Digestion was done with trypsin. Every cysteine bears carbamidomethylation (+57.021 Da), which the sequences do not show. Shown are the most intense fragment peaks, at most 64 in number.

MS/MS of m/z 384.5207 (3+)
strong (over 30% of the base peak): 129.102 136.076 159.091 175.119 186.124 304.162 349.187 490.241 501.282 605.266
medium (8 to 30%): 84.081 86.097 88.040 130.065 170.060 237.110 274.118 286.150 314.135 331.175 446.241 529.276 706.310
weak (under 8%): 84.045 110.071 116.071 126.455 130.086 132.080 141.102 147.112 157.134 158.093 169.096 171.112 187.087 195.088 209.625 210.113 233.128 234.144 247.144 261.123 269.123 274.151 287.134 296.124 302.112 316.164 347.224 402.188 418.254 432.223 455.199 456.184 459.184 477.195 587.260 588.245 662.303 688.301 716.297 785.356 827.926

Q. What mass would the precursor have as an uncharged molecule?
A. 1150.540 Da, obtained as 3 × (m/z − 1.00728).

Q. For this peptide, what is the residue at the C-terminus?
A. R = arginine.

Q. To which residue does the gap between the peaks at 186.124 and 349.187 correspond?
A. Taking the difference yields 163.063, in agreement with tyrosine (Y), residue mass 163.063.

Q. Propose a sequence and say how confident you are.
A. GKYPTDWER
Conf.: 0.99

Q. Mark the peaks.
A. y3 490.241 | y2 304.162 | y4 605.266 | y1 175.119 | b3 349.187 | Y immonium 136.076 | b2 186.124 | W immonium 159.091 | b3-H2O 331.175 | K-NH3 immonium 84.081 | y3-NH3 2+ 237.110 | D immonium 88.040 | b4 446.241 | y5 706.310 | int(PTD) 314.135 | y2-H2O 286.150 | b5-H2O 529.276 | int(DW-CO) 274.118 | y2-NH3 287.134 | int(YP) 261.123 | b2-NH3 169.096 | y5-H2O 688.301 | y4-H2O 587.260 | y6 2+ 402.188 | int(DW) 302.112 | int(YPTD) 477.195 | int(YP-CO) 233.128 | int(PTD-H2O) 296.124 | y1-NH3 158.093 | y6-H2O 785.356 | b5 2+ 274.151 | E-H2O immonium 84.045 | y4-NH3 588.245

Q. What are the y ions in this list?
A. y1, y2, y3, y4, y5 and y6.

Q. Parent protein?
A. Glycogen debranching enzyme (SMACR_01428, A0A8S8ZXT7), residues 163 to 171.